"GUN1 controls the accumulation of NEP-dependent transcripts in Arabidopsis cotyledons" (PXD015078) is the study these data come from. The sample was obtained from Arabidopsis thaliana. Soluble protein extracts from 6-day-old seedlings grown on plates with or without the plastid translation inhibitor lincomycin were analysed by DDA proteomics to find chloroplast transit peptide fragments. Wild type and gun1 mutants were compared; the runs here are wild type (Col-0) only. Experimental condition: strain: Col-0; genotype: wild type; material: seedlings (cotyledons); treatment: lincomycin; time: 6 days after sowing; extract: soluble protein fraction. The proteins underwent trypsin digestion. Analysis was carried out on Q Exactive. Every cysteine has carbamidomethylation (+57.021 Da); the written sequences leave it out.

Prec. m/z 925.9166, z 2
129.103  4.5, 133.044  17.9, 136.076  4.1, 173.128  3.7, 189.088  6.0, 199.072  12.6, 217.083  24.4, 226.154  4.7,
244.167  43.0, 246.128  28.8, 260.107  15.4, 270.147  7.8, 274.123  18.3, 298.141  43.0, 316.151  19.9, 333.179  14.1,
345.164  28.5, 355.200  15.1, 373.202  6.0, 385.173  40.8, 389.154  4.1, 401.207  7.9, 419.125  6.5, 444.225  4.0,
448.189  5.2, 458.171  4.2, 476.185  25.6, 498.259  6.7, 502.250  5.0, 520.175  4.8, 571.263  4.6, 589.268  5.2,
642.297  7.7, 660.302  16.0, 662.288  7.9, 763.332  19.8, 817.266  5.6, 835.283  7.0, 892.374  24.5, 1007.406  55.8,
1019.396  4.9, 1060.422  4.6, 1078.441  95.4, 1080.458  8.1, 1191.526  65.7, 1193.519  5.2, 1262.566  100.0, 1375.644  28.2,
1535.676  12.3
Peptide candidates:
1. DTVCIALADETCEEPK (confidence 99%)
Calculated monoisotopic mass: 1849.8074 Da; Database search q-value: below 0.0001; Measured neutral mass: 1849.819 Da; Order not fixed by the main ion series: D1-T2, P15-K16
Explained peaks: 129.10 [y1-H2O], 133.04 [immonium C(cam)], 189.09 [a2], 199.07 [b2-H2O], 217.08 [b2], 226.15 [y2-H2O], 244.17 [y2], 246.13 [internal CI-CO], 260.11 [internal VC], 274.12 [internal CI], 298.14 [b3-H2O], 316.15 [b3], 355.20 [y3-H2O], 419.13 [internal CEE], 448.19 [a4], 458.17 [b4-H2O], 476.19 [b4], 502.25 [y4], 520.18 [internal ETCE], 571.26 [b5-H2O], 589.27 [b5], 642.30 [b6-H2O], 660.30 [b6], 662.29 [y5], 763.33 [y6], 892.37 [y7], 1007.41 [y8], 1060.42 [y9-H2O], 1078.44 [y9], 1191.53 [y10], 1262.57 [y11], 1375.64 [y12], 1535.68 [y13]